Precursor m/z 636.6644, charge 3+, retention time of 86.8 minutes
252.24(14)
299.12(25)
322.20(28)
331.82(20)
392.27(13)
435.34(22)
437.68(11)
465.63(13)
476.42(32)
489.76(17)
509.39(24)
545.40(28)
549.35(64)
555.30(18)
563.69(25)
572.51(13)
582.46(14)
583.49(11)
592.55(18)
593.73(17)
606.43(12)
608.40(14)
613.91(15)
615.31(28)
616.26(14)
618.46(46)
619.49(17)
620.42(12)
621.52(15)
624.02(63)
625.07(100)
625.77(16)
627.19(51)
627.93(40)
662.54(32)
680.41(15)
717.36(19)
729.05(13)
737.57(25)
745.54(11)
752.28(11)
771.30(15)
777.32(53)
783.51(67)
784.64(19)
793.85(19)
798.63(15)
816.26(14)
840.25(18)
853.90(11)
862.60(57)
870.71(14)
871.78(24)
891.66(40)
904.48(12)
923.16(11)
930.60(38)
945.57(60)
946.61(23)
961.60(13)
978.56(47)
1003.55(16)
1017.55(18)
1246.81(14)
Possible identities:
#1 R(+10)PLVC(cam)FFSNDLNIHR(+10) | 0.99
Theoretical neutral mass: 1906.9739 Da | Precursor error: -1.3 ppm | Cleavages seen: 11 of 14 | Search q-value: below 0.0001 | Source protein: Uncharacterized protein (NWMN_1499, A0A0H3K8U2) | Residues: 273-287 | Protein's organism: Staphylococcus aureus | Measured neutral mass: 1906.971 Da
Ion assignments: 322.20 y2, 331.82 y5++, 392.27 b6++, 435.34 y3, 476.42 b4, 489.76 y8++, 509.39 b8++, 549.35 y4, 563.69 y9++, 608.40 a5, 618.46 b5-H2O, 619.49 b5-H2O isotope, 624.02 b10++, 662.54 y5, 680.41 b11++, 737.57 b12++, 777.32 y6, 783.51 b6, 784.64 b6 isotope, 793.85 b13++, 862.60 b14++, 871.78 y14++, 891.66 y7, 930.60 b7, 961.60 y8-NH3, 978.56 y8, 1017.55 b8, 1246.81 b10

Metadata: Sample origin: Staphylococcus aureus subsp. aureus str. Newman. The digesting enzyme was trypsin. The experiment used CID for fragmentation. Fragment masses are of low resolution, good to about 0.5 m/z.